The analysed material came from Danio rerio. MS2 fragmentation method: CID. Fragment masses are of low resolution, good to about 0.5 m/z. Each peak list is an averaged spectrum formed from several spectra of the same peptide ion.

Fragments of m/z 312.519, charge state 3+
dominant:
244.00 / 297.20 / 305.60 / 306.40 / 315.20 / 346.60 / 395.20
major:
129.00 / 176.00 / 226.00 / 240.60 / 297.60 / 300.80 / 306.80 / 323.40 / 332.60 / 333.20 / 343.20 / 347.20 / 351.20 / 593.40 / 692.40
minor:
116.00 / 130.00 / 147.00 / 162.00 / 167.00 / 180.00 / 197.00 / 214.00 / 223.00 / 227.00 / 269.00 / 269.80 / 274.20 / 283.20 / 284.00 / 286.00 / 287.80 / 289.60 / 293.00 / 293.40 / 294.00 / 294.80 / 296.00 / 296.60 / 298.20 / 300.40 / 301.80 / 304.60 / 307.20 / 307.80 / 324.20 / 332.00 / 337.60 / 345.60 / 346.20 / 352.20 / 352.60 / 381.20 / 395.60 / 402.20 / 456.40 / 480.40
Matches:
1) GRHELVPK | 0.99
Modifications: none | Molecular formula: C41H70N14O11 | Calculated mass: 934.5348 Da | Share of listed intensity explained: 26% | Bond coverage: 5 of 7
Ion assignments: y3 at 343.20, y4 at 456.40, y5²⁺ at 293.40, b3 at 351.20, b4²⁺ at 240.60, b5 at 593.40, b5²⁺ at 297.20, b6 at 692.40, b6²⁺ at 346.60, b7²⁺ at 395.20, b3-H2O at 333.20